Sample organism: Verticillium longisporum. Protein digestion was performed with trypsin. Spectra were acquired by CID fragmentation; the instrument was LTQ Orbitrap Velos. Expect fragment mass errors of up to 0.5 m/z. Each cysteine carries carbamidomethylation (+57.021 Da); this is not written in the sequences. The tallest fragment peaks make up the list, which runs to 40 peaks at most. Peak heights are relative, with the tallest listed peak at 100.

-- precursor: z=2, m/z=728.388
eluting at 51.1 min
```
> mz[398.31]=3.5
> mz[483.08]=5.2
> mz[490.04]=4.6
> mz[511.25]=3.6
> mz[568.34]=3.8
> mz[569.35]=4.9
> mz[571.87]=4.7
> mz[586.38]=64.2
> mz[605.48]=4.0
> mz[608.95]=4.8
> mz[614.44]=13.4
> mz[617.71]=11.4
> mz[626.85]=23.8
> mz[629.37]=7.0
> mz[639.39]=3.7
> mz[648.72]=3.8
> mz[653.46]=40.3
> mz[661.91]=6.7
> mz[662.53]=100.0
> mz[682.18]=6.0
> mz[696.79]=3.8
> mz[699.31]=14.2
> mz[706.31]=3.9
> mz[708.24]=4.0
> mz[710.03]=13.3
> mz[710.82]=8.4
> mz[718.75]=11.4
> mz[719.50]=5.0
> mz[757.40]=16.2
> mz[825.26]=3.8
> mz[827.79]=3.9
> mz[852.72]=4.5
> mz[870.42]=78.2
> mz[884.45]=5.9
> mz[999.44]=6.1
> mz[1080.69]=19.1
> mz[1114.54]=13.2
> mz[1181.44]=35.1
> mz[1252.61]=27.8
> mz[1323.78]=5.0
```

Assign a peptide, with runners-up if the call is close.
DLLDDGKLPLTAAN (0.99)

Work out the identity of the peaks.
568.34,y6-H2O
569.35,y6-NH3
586.38,y6
614.44,y12(2+)
626.85,b12(2+)
629.37,b6
653.46,b13-H2O(2+)
662.53,b13(2+)
699.31,y7
757.40,b7
870.42,b8
884.45,y9
999.44,y10
1080.69,b10
1114.54,y11
1181.44,b11
1252.61,b12